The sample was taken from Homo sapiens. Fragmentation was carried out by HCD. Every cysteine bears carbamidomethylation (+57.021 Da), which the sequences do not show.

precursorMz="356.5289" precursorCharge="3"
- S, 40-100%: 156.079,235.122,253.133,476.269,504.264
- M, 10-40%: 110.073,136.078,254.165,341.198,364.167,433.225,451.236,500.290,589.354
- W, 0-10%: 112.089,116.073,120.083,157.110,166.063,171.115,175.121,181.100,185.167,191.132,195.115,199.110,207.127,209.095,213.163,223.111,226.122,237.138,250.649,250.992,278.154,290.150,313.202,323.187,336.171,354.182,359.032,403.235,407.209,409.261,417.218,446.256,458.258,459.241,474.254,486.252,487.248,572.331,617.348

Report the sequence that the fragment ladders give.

Taking the precursor at m/z 356.5289 with its charge of 3+, we get a neutral mass of 1066.565 Da.

Take water plus a proton (19.018) as the start and read the y series from the C-terminus:
y1 156.079: +137.061 = H
y2 253.133: +97.054 = P
y3 354.182: +101.049 = T
y4 451.236: +97.054 = P
Mass difference, last y ion to MH+: 616.34 = a gap of unknown composition

b series read N-terminus first; origin at a proton (1.007):
b2 254.165: +253.158 = maybe P + R; order not shown
b3 341.198: +87.033 = S
b4 504.264: +163.066 = Y
b5 617.348: +113.084 = L/I

Combined: <253.158>SYLPTPH. These steps give only the mass of each gap. Any L could be I.

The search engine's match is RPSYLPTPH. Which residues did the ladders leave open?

Gap 253.158 -> RP (253.154)
Total: 1066.556 Da calculated, 1066.565 Da from the precursor.

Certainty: 0.99
Marked peaks: 110.073 = Imm-H, 112.089 = Imm-R-NH3, 136.078 = Imm-Y, 156.079 = y1, 171.115 = int PT-CO, 181.100 = int PT-H2O, 199.110 = int PT, 226.122 = y4 2+, 235.122 = y2-H2O, 237.138 = b2-NH3, 253.133 = y2, 254.165 = b2, 313.202 = a3, 323.187 = b3-H2O, 336.171 = y3-H2O, 341.198 = b3, 354.182 = y3, 433.225 = y4-H2O, 451.236 = y4, 476.269 = a4, 486.252 = b4-H2O, 504.264 = b4, 589.354 = a5, 617.348 = b5